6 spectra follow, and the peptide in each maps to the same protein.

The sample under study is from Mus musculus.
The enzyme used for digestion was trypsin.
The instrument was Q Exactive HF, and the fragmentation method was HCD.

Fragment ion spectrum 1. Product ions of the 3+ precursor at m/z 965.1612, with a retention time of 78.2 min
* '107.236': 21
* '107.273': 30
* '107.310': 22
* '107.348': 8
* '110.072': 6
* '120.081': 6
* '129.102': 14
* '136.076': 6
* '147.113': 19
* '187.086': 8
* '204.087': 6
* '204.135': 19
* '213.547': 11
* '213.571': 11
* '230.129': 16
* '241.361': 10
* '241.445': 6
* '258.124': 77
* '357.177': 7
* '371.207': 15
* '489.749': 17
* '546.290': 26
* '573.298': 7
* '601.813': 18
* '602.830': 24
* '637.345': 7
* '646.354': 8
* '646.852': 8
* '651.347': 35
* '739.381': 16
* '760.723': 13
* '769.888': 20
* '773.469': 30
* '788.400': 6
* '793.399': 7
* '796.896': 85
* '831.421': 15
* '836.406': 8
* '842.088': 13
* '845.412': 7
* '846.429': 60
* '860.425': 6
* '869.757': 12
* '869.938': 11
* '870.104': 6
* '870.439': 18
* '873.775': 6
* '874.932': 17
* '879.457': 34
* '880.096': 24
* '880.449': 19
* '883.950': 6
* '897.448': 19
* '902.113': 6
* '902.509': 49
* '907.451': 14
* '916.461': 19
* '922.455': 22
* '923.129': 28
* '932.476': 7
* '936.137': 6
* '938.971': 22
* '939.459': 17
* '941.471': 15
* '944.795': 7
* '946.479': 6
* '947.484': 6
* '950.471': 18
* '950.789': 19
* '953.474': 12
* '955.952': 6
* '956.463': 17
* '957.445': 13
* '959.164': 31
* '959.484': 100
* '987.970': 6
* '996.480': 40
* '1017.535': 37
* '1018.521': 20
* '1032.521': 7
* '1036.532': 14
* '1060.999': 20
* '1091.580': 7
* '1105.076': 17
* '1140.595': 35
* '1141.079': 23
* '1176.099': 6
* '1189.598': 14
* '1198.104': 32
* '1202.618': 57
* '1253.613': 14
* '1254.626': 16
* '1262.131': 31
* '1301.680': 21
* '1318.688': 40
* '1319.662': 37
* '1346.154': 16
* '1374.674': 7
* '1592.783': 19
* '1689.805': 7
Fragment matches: precursor-17^3 at 959.484, b14^2 at 796.896, b2 at 258.124, b15^2 at 846.429, y12 at 1202.618, y9 at 902.509, b18^2 at 996.480, y25^2 at 1318.688, y10 at 1017.535, y13^2 at 651.347, y22^2 at 1140.595, y25^3 at 879.457, y23^2 at 1198.104, y24^2 at 1262.131, precursor-18^3 at 959.164, y8 at 773.469, b9^2 at 546.290, b10^2 at 602.830, b17^2 at 938.971, y13 at 1301.680, b19^2 at 1060.999, y1 at 147.113, b14 at 1592.783, y2 at 204.135, y12^2 at 601.813, b8^2 at 489.749, y21^2 at 1105.076, b16^2 at 874.932, a2 at 230.129, b13^2 at 739.381, b3 at 371.207, b23^2 at 1253.613, y1-18 at 129.102, y23-17^2 at 1189.598, y20^2 at 1036.532, b11^2 M+1 at 646.852, y17-18^2 at 836.406, b11^2 at 646.354, LQD internal at 357.177, y11^2 at 573.298, y17 at 1689.805, b11-18^2 at 637.345, b9 at 1091.580, y17^2 at 845.412, b18-17^2 at 987.970, imm(H) at 110.072
Likeliest peptide: AWLQDAHRLLSGEDVGQDEGATRALGK (confidence 99%)

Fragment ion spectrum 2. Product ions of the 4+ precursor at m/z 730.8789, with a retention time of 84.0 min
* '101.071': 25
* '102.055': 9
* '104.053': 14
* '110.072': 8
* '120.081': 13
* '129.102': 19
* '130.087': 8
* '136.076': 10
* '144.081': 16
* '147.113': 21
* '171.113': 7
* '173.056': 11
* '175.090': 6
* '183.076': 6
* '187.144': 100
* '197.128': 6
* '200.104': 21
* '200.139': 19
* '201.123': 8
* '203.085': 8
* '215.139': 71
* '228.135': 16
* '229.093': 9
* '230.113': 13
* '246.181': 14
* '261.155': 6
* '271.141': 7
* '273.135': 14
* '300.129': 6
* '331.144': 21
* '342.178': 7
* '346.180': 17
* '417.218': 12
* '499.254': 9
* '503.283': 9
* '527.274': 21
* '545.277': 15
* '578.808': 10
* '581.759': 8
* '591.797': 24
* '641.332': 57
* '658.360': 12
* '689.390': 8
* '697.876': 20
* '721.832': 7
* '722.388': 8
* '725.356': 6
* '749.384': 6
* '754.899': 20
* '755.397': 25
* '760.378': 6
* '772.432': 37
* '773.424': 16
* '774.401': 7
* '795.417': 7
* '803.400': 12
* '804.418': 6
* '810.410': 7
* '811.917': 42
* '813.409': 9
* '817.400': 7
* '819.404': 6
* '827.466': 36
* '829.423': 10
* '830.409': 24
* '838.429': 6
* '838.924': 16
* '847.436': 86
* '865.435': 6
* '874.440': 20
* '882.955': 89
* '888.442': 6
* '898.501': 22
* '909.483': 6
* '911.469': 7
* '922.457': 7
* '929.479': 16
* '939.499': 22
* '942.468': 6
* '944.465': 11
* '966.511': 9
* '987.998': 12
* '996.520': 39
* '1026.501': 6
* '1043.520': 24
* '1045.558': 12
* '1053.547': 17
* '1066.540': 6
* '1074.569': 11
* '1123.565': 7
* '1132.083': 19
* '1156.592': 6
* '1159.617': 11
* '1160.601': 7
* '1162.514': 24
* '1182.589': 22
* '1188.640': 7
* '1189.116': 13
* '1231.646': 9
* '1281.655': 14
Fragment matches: a2 at 187.144, y17^2 at 882.955, y16^2 at 847.436, b2 at 215.139, y12^2 at 641.332, y15^2 at 811.917, y19^2 at 996.520, y7 at 772.432, y14^2 M+1 at 755.397, imm(Q) at 101.071, b8 at 830.409, y11^2 at 591.797, b10 at 1043.520, y18^2 at 939.499, y11 at 1182.589, MAQ internal at 331.144, y10^2 at 527.274, y1 at 147.113, AQ internal at 200.104, y17-17^2 at 874.440, y13^2 at 697.876, y14^2 at 754.899, NL-28 internal at 200.139, y1-18 at 129.102, y22^2 at 1132.083, y10 at 1053.547, b3 at 346.180, NL internal at 228.135, b9 at 929.479, y16-17^2 at 838.924, b5 at 545.277, imm(M) at 104.053, y12 at 1281.655, y2 at 246.181, b4 at 417.218, y19-17^2 at 987.998, y15-17^2 at 803.400, b6 at 658.360, y21^2 at 1074.569, DG internal at 173.056, y9 at 966.511, imm(E) at 102.055, NN internal at 229.093, y1-17 at 130.087, MA internal at 203.085, imm(H) at 110.072, b9-18 at 911.469, GVN internal at 271.141, b22^2 at 1123.565, NNL internal at 342.178, y16-18^2 at 838.429, ANN internal at 300.129, b10-17 at 1026.501, b2-18 at 197.128, MA-28 internal at 175.090, y8 at 909.483
Likeliest peptide: TLMAQIDGVNLAANNLVESGHPRSGEVK (confidence 99%)

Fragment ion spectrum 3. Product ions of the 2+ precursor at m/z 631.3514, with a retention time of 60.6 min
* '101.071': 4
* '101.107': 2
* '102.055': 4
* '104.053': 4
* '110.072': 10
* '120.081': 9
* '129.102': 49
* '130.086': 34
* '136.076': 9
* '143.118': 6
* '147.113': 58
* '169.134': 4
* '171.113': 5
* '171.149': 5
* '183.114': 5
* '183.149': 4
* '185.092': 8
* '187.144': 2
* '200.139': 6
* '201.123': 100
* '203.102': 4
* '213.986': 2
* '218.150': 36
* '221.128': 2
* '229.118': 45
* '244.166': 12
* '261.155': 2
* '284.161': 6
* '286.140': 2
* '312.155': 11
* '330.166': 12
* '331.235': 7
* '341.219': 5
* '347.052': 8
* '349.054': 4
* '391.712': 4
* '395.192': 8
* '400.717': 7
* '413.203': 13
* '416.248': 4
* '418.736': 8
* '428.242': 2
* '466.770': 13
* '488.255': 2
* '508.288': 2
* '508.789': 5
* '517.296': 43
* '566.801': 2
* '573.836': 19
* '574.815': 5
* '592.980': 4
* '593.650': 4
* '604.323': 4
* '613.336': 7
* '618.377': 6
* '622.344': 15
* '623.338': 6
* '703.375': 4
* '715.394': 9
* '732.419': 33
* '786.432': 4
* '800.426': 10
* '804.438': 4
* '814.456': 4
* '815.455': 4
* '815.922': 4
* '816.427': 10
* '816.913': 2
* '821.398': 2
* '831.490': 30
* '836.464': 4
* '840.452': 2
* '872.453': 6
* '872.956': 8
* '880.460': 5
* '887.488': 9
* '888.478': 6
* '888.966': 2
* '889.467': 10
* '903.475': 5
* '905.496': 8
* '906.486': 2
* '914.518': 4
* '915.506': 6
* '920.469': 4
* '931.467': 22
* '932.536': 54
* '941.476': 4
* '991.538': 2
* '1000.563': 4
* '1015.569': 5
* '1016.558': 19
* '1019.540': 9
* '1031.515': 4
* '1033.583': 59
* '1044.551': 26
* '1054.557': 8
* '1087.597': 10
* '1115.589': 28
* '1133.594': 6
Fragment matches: a2 at 201.123, y9 at 1033.583, y1 at 147.113, y8 at 932.536, y1-18 at 129.102, b2 at 229.118, y9^2 at 517.296, y2 at 218.150, y1-17 at 130.086, y6 at 732.419, y7 at 831.490, b10 at 1115.589, b9 at 1044.551, b8 at 931.467, y9-17 at 1016.558, y10^2 at 573.836, precursor-18^2 at 622.344, y8^2 at 466.770, b4-18 at 413.203, b3 at 330.166, b3-18 at 312.155, a10 at 1087.597, b7 at 800.426, y6-17 at 715.394, TT-18 internal at 185.092, y3 at 331.235, b7^2 at 400.717, y2-18 at 200.139, y8-17 at 915.506, y5 at 618.377, y9-18 at 1015.569, a8 at 903.475, TT internal at 203.102, imm(M) at 104.053, y7-17 M+1 at 815.455, y7-17 at 814.456, y7^2 at 416.248, y8-18 at 914.518, b7-18^2 at 391.712, y9-18^2 at 508.288, imm(K) at 101.107
Likeliest peptide: DLTTVNRMLAK (confidence 99%)

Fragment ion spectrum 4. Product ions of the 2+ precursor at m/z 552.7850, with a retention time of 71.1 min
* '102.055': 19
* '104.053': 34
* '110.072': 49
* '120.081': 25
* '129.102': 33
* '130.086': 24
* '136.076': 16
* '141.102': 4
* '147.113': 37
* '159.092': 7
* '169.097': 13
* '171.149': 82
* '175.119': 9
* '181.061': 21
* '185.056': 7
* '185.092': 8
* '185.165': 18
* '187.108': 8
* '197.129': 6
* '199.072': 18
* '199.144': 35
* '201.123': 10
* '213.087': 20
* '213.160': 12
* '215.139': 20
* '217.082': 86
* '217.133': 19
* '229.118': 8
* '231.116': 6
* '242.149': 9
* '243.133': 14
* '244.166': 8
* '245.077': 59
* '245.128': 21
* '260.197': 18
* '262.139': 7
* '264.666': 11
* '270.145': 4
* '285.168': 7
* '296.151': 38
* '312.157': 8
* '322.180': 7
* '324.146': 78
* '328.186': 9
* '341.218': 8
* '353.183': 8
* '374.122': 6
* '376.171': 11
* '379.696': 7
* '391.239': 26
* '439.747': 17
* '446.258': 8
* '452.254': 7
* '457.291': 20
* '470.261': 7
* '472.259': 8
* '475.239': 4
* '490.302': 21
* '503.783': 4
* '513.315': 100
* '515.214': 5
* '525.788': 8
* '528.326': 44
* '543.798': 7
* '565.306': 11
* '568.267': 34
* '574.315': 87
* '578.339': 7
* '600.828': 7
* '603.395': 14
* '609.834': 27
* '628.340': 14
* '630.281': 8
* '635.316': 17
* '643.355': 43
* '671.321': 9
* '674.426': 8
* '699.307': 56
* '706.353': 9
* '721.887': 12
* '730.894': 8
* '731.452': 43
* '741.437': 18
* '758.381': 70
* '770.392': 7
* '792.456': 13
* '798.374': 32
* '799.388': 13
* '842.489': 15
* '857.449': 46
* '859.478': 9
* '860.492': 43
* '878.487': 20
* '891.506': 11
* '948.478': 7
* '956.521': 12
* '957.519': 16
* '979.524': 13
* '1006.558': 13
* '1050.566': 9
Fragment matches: a2 at 217.082, b2 at 245.077, y8 at 860.492, y7 at 731.452, y1 at 147.113, imm(M) at 104.053, y1-18 at 129.102, y3 at 391.239, y1-17 at 130.086, y4 at 490.302, imm(E) at 102.055, y2 at 260.197, y8-18 at 842.489, y5 at 603.395, GAI internal at 242.149, GAIV internal at 341.218, y6 at 674.426, b3 at 374.122
Likeliest peptide: DEEGAIVMLK (confidence 99%)

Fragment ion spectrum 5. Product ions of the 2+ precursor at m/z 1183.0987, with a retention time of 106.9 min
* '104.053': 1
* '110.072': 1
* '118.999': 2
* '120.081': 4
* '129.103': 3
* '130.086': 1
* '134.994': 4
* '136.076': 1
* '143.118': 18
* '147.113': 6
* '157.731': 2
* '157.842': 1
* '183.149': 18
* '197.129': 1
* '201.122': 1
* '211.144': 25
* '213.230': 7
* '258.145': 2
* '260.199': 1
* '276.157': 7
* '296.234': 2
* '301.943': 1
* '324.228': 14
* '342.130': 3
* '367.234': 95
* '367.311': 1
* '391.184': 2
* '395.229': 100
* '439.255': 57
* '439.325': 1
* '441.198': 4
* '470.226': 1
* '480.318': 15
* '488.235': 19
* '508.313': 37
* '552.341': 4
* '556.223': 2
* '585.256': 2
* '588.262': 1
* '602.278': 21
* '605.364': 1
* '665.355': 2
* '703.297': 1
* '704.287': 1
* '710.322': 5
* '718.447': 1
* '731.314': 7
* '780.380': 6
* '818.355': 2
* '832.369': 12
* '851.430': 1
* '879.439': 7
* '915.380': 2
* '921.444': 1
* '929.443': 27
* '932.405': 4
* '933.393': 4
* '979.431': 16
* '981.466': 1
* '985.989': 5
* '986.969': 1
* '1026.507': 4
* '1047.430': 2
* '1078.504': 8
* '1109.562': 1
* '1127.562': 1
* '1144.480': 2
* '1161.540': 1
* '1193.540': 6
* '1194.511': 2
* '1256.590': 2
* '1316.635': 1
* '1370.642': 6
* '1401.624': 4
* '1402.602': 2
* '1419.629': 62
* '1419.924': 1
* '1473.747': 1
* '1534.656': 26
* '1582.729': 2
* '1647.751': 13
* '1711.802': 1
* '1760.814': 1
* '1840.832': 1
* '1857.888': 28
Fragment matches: b4 at 395.229, a4 at 367.234, y12 at 1419.629, PLLD internal at 439.255, b5 at 508.313, y16 at 1857.888, y16^2 at 929.443, y13 at 1534.656, IP internal at 211.144, y5 at 602.278, y4 at 488.235, IP-28 internal at 183.149, y8 at 979.431, a5 at 480.318, IIP internal at 324.228, y14 at 1647.751, y7 at 832.369, y9 at 1078.504, y2 at 276.157, y6 at 731.314, y1 at 147.113, y10 at 1193.540, y12^2 at 710.322, y17^2 at 985.989, PEDV internal at 441.198, y12-18 at 1401.624, imm(F) at 120.081, DPE internal at 342.130, y1-18 at 129.103, y2-18 at 258.145, y12-17 at 1402.602, y5-17 at 585.256, PLLDPE internal at 665.355, y3 at 391.184, y10-18^2 at 588.262, y16-17 at 1840.832, y1-17 at 130.086, y4-18 at 470.226, b6 at 605.364, y15 at 1760.814, b7 at 718.447, a2 at 197.129, y20^2 at 1127.562
Likeliest peptide: (pyro)-QLGIIPLLDPEDVFTENPDEK (confidence 99%)

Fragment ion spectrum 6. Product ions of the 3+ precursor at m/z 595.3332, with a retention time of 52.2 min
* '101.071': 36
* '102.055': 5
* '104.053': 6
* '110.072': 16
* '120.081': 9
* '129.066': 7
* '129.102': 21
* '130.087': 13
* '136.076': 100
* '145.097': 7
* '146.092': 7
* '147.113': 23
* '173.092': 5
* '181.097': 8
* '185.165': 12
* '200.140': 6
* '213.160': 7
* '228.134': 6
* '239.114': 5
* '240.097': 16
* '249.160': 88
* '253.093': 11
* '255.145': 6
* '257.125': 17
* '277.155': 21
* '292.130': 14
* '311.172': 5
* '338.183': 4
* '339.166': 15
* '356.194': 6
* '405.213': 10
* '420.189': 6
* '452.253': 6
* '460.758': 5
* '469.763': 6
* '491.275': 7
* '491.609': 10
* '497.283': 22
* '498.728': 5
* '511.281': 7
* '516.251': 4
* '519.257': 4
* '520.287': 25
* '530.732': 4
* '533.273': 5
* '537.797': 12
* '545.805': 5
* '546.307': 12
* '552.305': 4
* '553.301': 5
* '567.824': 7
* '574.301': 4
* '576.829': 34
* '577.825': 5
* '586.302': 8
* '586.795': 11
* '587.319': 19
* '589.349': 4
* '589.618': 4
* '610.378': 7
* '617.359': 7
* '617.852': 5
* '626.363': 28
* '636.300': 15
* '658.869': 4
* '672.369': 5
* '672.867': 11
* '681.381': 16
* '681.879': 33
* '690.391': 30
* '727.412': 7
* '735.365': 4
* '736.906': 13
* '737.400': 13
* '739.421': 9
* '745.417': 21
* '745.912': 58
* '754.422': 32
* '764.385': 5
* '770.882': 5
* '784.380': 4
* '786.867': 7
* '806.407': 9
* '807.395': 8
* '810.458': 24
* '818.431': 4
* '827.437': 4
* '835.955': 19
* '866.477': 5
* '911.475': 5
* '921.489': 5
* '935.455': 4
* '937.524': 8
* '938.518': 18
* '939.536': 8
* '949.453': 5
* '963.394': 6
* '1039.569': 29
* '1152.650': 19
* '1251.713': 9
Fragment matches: imm(Y) at 136.076, a2 at 249.160, y13-17^2 at 745.912, imm(Q) at 101.071, y10^2 at 576.829, y12-17^2 at 681.879, y13^2 at 754.422, y12^2 at 690.391, y9 at 1039.569, y11^2 at 626.363, y9^2 at 520.287, y7 at 810.458, y1 at 147.113, b2 at 277.155, y1-18 at 129.102, b6 at 745.417, y14^2 at 835.955, y10 at 1152.650, y8 at 938.518, QQ internal at 257.125, y12-18^2 at 681.381, imm(H) at 110.072, YQ internal at 292.130, y1-17 at 130.087, VL-28 internal at 185.165, b3 at 405.213, y6 at 739.421, y11 at 1251.713, y5 at 610.378, y11-18^2 at 617.359, y10-18^2 at 567.824, VL internal at 213.160, b6-18 at 727.412, y9-18^2 at 511.281, QV internal at 228.134, QV-28 internal at 200.140, y8^2 at 469.763, YQQ internal at 420.189, QQV internal at 356.194, y11-17^2 at 617.852, b4 at 533.273, y8-18^2 at 460.758, y8-17 at 921.489, imm(E) at 102.055, YQQV internal at 519.257, b4-17 at 516.251, y14-17^2 at 827.437
Likeliest peptide: LYQQVLTQAELRGHK (confidence 99%)

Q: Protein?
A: Spectrin beta chain, erythrocytic (Sptb, P15508).